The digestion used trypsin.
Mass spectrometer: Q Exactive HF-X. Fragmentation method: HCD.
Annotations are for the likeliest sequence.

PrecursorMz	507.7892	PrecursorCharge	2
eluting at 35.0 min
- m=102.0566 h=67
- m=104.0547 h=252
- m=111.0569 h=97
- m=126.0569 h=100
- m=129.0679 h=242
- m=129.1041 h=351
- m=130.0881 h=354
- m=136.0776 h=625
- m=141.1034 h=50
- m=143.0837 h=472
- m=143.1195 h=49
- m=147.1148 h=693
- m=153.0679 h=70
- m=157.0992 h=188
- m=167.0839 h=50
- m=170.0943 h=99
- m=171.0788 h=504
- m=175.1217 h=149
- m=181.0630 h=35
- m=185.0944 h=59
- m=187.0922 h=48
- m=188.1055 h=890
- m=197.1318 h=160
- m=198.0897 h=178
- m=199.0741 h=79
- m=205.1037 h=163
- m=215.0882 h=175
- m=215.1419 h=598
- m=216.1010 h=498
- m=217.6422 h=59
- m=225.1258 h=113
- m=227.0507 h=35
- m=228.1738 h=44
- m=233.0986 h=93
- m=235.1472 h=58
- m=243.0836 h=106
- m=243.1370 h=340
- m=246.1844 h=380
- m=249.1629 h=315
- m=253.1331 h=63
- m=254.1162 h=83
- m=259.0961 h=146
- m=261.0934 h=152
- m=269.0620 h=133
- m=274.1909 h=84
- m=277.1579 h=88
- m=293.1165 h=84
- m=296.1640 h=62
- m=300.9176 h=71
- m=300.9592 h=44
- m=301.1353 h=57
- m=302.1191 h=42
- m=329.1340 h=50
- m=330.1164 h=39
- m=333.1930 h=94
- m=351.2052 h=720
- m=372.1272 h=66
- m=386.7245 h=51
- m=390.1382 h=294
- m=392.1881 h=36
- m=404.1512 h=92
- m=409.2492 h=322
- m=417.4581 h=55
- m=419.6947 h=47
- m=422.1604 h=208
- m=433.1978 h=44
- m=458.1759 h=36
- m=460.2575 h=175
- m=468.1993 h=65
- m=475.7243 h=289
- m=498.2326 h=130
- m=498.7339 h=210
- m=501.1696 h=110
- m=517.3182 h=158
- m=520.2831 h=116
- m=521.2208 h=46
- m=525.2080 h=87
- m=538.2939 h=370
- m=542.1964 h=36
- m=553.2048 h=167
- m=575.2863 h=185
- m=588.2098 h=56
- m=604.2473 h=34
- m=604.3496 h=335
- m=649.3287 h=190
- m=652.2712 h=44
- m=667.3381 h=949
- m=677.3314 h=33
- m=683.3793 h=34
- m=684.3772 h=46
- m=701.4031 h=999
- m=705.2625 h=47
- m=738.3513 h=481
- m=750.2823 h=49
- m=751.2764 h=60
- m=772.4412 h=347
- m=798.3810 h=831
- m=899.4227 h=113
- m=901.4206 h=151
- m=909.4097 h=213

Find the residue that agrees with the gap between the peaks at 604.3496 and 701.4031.
Spacing 97.0535 -> proline (P), residue mass 97.0528.

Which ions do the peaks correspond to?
[(701.4031, "y6"), (351.2052, "y6^2"), (215.1419, "a2"), (772.4412, "y7"), (243.1370, "b2"), (604.3496, "y5"), (517.3182, "y4"), (175.1217, "y1"), (225.1258, "b2-18"), (102.0566, "a1"), (296.1640, "b3-18"), (386.7245, "y7^2"), (684.3772, "y6-17")]

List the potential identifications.
ELAPSTQLR (confidence 99%)

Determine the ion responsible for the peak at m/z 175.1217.
The peak at m/z 175.1217 is the ion y1, which here means the last residue (R), charge 1+.